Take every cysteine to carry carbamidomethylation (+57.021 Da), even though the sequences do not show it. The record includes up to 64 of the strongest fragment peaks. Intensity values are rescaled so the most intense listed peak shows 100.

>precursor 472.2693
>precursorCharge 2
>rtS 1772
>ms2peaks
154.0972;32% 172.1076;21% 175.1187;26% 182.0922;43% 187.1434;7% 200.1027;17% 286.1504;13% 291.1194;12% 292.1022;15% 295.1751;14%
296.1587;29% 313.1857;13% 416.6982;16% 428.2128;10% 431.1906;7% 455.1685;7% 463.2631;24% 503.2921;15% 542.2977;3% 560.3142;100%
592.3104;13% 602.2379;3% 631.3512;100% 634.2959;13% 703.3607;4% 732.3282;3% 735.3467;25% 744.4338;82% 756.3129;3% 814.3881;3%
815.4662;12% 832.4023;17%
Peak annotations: 175.1187 (y(1)+ +R); 503.2921 (y(4)+ +SIQ); 560.3142 (y(5)+ +G); 631.3512 (y(6)+ +A); 744.4338 (y(7)+ +L); 815.4662 (y(8)+ +A); 200.1027 (b(2)+ +QA); 313.1857 (b(3)+ +L); 286.1504 (y(2)-NH3+); 542.2977 (y(5)-H2O+); 182.0922 (b(2)-H2O+); 295.1751 (b(3)-H2O+); 296.1587 (b(3)-NH3+); 172.1076 (a(2)+); 463.2631 (prec-H2O++)
Best match: QALAGSIQR
How sure: almost certain, 99%
Theoretical neutral mass: 942.5247 Da
Mass error: -0.7 ppm
Intensity explained: 73%
Cleavages seen: 6 of 8
From protein: Alpha-2-antiplasmin isoform X1 (LOC106581172, A0ABM3DLQ9)
Position in protein: 107-115
Stretches of unproven order: S6-Q8

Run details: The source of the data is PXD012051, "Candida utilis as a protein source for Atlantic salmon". In terms of species, the sample is from Salmo salar. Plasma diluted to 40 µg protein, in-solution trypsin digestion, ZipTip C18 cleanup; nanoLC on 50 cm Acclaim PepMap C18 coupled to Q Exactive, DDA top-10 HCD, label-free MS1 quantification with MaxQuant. Protein digestion was performed with trypsin. The instrument was Q Exactive.